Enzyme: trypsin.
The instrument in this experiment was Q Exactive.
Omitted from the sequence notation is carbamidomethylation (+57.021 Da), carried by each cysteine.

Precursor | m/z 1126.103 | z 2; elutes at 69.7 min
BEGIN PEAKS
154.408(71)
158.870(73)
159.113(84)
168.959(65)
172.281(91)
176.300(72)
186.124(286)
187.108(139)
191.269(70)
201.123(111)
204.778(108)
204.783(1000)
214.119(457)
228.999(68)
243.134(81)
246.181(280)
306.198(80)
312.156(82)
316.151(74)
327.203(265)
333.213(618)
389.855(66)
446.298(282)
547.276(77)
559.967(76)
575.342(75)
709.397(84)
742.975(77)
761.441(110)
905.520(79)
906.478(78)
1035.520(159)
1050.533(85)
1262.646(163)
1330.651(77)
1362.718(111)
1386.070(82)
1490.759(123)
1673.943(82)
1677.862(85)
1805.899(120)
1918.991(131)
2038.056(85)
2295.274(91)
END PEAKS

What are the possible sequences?
NVLEPRPVQNDVESVELSVK
Posterior probability: 0.99
Other possibilities: n/a

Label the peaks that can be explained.
- 246.181: y2
- 333.213: y3
- 446.298: y4
- 575.342: y5
- 761.441: y7
- 214.119: b2
- 327.203: b3
- 709.397: b6
- 905.520: b8
- 1262.646: b11
- 1490.759: b13
- 1805.899: b16
- 1918.991: b17
- 186.124: a2
- 159.113: int(SV-CO)
- 187.108: int(SV)
- 201.123: int(LS)
- 243.134: int(LE)
- 316.151: int(VES)

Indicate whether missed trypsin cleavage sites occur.
Count: 0.

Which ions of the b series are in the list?
b2, b3, b6, b8, b11, b13, b16 and b17.

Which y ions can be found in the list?
y2, y3, y4, y5 and y7.

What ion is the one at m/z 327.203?
Assignment for m/z 327.203: b3, i.e. the first 3 residues (NVL), charge 1+.